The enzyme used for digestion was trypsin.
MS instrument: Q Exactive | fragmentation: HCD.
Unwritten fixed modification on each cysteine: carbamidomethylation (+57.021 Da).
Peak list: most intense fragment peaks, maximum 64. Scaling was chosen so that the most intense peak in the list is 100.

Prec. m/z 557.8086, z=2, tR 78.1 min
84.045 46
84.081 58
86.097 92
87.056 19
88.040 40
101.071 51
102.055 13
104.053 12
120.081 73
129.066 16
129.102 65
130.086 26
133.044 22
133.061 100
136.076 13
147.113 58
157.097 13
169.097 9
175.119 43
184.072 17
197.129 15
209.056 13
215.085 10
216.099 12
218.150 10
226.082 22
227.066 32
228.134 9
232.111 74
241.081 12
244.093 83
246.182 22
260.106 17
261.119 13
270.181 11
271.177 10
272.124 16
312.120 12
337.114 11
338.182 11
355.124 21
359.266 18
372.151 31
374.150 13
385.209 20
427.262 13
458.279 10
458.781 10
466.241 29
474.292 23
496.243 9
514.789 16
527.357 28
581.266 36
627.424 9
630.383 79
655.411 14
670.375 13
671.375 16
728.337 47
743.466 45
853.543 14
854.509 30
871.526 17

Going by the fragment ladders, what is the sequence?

The 2+ precursor at m/z 557.8086 corresponds to a neutral mass of 1113.603 Da.

Reading the y ions from the C-terminus, with water plus a proton (19.018) as the start:
y1 147.113: +128.095 = K
y2 246.182: +99.069 = V
y3 359.266: +113.084 = L/I
y4 474.292: +115.026 = D
y 630.383: +156.091 = possibly R, or G + V
y 743.466: +113.083 = L/I
y 871.526: +128.060 = Q
Delta mass, final y ion to intact peptide (MH+): 243.08 = possibly D + Q, or E + N, or G + W

We read the b series from the N-terminus, starting from a proton (1.007):
b2 244.093: +243.086 = possibly D + Q, or E + N, or G + W
b3 372.151: +128.058 = Q

From these steps alone: (243.086 Da)QL(156.091 Da)DLVK. L = Leu or Ile.

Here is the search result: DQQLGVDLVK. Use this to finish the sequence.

Gap 243.086 -> DQ (243.086)
Gap 156.091 -> GV (156.090)
Its calculated mass is 1113.603 Da, and the precursor gives 1113.603.

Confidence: almost certain
Labelled peaks: {"imm L/I": 86.097, "b2+": 244.093, "y6+": 630.383, "y1-H2O+": 129.102, "y1+": 147.113, "imm K-NH3": 84.081, "imm Q": 101.071, "imm Q-NH3": 84.045, "y7+": 743.466, "a1+": 88.040, "b2-NH3+": 227.066, "b3+": 372.151, "y1-NH3+": 130.086, "y4+": 474.292, "b2-H2O+": 226.082, "y2+": 246.182, "b3-NH3+": 355.124, "internal LGVD": 385.209, "y3+": 359.266, "y8+": 871.526, "internal GVD": 272.124, "y8-H2O++": 427.262, "a2+": 216.099, "internal LGV": 270.181}